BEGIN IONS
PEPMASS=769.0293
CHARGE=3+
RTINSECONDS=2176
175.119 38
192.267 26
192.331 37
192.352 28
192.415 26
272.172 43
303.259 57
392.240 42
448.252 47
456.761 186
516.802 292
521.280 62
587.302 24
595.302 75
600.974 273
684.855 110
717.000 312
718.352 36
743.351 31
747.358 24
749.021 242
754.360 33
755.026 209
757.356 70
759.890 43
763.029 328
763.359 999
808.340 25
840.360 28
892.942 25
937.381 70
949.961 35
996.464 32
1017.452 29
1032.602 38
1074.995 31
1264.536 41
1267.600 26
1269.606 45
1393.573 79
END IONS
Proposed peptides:
1. GSNMDFREPTEEERAQRPR 0.90
Elemental formula: C93H149N33O34S; Theoretical neutral mass: 2304.0665 Da; Intensity explained: 51%; Source protein: Eukaryotic translation initiation factor 4H (EIF4H, Q15056); Protein positions: 192-210; Protein's organism: Homo sapiens; Measured neutral mass: 2304.066 Da; Residues whose order the peaks leave open: G1-R7, P9-E11, R14-R17
Annotated peaks: y1 (175.119) | y2 (272.172) | y6++ (392.240) | y7-NH3++ (448.252) | y7++ (456.761) | y8++ (521.280) | y11++ (684.855) | precursor-H2O+++ (763.029) | precursor-NH3+++ (763.359) | b7 (808.340) | b8 (937.381) | y15-NH3++ (949.961) | b17++ (1017.452) | b11 (1264.536) | b12 (1393.573)

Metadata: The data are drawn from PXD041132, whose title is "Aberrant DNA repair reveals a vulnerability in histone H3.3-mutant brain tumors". The sample was sourced from Homo sapiens. Experimental condition: strain: U2OS; material: cells (histone gel bands from total extract). Digested with trypsin. Fragmentation: HCD; instrument: Q Exactive HF.